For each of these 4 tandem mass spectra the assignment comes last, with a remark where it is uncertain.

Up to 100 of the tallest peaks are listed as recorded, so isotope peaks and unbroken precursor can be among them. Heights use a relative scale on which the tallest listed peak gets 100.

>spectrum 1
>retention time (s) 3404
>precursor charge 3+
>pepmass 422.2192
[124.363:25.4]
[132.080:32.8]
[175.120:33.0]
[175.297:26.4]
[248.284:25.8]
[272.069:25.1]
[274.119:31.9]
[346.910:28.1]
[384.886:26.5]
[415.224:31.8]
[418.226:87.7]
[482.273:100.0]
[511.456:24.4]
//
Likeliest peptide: DWKFRELDR (0.90)
Mods: none
Chemical formula: C57H85N17O16
Mass error: -0.2 ppm
Share of listed intensity explained: 51%
Ion assignments: 175.12 = y1; 274.12 = a2; 418.23 = y6^2; 482.27 = y7^2

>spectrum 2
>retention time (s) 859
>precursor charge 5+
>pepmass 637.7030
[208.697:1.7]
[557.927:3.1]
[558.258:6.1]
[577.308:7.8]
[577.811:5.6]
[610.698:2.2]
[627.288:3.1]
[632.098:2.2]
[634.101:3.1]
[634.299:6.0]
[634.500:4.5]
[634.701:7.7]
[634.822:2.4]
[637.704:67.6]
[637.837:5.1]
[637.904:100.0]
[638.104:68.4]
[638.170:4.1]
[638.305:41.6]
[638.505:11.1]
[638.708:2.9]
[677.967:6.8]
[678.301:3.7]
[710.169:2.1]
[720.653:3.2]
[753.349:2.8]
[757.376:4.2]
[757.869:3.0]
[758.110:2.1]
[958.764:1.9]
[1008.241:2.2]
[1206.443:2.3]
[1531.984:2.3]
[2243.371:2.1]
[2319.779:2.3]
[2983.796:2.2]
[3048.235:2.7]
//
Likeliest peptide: no reliable match

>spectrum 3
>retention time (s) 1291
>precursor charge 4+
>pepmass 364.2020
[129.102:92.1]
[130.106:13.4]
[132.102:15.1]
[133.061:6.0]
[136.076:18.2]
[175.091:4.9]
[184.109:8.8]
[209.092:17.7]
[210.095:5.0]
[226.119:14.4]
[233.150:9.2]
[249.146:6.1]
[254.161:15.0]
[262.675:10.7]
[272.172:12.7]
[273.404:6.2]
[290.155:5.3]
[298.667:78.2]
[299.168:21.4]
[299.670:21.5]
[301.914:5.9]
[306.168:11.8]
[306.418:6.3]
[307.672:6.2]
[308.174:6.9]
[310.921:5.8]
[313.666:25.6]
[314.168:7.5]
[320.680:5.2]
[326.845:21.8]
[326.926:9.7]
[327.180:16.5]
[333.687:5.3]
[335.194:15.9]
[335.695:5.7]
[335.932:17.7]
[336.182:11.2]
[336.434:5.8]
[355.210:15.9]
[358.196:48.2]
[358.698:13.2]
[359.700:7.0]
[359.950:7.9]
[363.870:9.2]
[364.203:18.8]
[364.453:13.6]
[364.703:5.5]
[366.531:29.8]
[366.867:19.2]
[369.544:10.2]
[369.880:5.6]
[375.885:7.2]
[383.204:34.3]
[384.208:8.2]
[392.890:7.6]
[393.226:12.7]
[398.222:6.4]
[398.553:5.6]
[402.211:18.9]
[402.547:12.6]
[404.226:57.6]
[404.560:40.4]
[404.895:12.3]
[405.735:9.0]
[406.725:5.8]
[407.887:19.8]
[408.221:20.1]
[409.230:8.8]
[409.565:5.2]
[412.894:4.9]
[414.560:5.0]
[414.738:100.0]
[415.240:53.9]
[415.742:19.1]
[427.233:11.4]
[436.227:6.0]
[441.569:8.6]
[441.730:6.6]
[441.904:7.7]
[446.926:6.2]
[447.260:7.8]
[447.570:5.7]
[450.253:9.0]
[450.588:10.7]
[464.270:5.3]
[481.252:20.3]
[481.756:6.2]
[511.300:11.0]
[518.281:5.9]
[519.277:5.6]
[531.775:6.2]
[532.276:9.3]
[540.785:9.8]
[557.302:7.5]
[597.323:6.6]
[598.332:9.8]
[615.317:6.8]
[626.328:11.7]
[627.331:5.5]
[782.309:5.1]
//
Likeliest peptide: DKPREPRRADTL (0.95)
Mods: none
Chemical formula: C60H104N22O20
Mass error: -0.6 ppm
Share of listed intensity explained: 40%
Ion assignments: 132.10 = y1; 226.12 = b2-H2O; 233.15 = y2; 249.15 = b4^2; 313.67 = b5^2; 314.17 = b5^2 iso1; 359.95 = prec-NH3^4; 364.20 = prec^4; 364.45 = prec^4 iso1; 364.70 = prec^4 iso2; 369.54 = b9^3; 369.88 = b9^3 iso1; 383.20 = int PRE; 384.21 = int PRE iso1; 404.23 = y10^3; 404.56 = y10^3 iso1; 404.90 = y10^3 iso2; 405.74 = y7-H2O^2; 407.89 = b10^3; 408.22 = b10^3 iso1; 414.74 = y7^2; 415.24 = y7^2 iso1; 415.74 = y7^2 iso2; 441.57 = b11^3; 441.90 = b11^3 iso1; 446.93 = y11^3; 447.26 = y11^3 iso1; 511.30 = int KPRE; 597.32 = y10-NH3^2; 598.33 = a5; 626.33 = b5; 627.33 = b5 iso1

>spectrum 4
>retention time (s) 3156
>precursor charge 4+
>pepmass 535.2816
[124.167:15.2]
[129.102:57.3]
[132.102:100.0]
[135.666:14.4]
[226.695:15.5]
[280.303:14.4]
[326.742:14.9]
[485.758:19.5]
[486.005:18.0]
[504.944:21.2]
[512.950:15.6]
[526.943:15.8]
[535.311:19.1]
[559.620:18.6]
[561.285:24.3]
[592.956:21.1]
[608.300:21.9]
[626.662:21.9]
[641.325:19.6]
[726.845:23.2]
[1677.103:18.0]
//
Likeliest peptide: none found

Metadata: The sample was obtained from Trichoplusia ni. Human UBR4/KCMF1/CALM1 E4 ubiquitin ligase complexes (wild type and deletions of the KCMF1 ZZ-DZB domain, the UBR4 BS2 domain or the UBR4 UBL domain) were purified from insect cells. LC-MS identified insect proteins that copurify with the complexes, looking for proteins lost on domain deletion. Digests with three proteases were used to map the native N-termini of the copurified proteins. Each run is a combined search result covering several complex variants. The sample: strain: High Five cells; material: purified recombinant human UBR4/KCMF1/CALM1 complex with copurified insect proteins; extract: HisTrap affinity and size-exclusion purification. Enzyme: Asp-N. The spectra come from Orbitrap Exploris 480, and fragmentation was by HCD.